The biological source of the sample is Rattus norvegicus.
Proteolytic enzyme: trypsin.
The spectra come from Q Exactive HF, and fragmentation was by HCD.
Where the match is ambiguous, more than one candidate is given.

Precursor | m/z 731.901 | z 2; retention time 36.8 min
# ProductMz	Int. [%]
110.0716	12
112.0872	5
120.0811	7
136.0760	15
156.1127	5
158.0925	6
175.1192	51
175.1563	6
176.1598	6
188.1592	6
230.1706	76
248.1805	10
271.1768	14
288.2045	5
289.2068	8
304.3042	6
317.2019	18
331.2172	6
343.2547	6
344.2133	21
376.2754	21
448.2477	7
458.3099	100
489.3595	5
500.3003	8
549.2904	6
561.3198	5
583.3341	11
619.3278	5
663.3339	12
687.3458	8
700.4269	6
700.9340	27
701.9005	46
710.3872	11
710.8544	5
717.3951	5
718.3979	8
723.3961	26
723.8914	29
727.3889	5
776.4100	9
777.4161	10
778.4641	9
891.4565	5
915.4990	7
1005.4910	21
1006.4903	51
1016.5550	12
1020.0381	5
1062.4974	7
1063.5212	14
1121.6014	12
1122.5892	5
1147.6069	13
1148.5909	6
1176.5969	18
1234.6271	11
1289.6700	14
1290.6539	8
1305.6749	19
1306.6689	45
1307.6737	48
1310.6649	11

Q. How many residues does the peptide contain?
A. 11 residues in total.

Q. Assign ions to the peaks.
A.
112.09 → R-NH3 immonium
158.09 → y1-NH3
175.12 → y1
230.17 → intact tag
271.18 → y2-NH3
288.20 → y2
289.21 → a1
317.20 → b1
448.25 → b2
458.31 → y4
549.29 → b3
663.33 → b4
723.40 → precursor-NH3^2
723.89 → precursor-NH3^2 M+1
776.41 → b5
1005.49 → b7
1062.50 → b8

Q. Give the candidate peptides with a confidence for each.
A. (+229.16)-SMTNINDGLLR, 99%

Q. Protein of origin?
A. Inter-alpha-trypsin inhibitor heavy chain H3 (Itih3, Q63416), residues 358 to 368.

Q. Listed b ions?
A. b1, b2, b3, b4, b5, b7 and b8.

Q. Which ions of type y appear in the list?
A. y1, y2 and y4.

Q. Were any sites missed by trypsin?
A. No.